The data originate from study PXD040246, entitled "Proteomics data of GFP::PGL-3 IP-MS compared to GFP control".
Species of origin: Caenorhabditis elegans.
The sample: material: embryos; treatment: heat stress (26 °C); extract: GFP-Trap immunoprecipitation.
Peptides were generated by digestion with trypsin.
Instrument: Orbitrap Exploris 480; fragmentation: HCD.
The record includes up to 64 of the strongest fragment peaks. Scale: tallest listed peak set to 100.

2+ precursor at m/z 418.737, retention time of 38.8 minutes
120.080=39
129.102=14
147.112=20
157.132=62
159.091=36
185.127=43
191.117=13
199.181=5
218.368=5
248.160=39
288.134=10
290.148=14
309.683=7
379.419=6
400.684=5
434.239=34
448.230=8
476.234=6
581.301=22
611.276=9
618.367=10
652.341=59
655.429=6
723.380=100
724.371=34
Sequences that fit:
1. IAAFWTK - 99%
Modifications: none
Elemental formula: C42H61N9O9
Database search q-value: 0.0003
Protein match: VPS35 endosomal protein sorting factor-like (CELE_F26G1.1, Q19833)
Residues: 40-46
Organism: Caenorhabditis elegans
Order not shown by the fragments: none
Fragment assignments:
120.080=39 (imm F)
129.102=14 (y1-H2O)
147.112=20 (y1)
157.132=62 (a2)
159.091=36 (imm W)
185.127=43 (b2)
191.117=13 (?)
199.181=5 (?)
218.368=5 (?)
248.160=39 (y2)
288.134=10 (internal-WT)
290.148=14 (internal-AAF)
309.683=7 (?)
379.419=6 (?)
400.684=5 (?)
434.239=34 (y3)
448.230=8 (?)
476.234=6 (?)
581.301=22 (y4)
611.276=9 (?)
618.367=10 (?)
652.341=59 (y5)
655.429=6 (?)
723.380=100 (y6)
724.371=34 (?)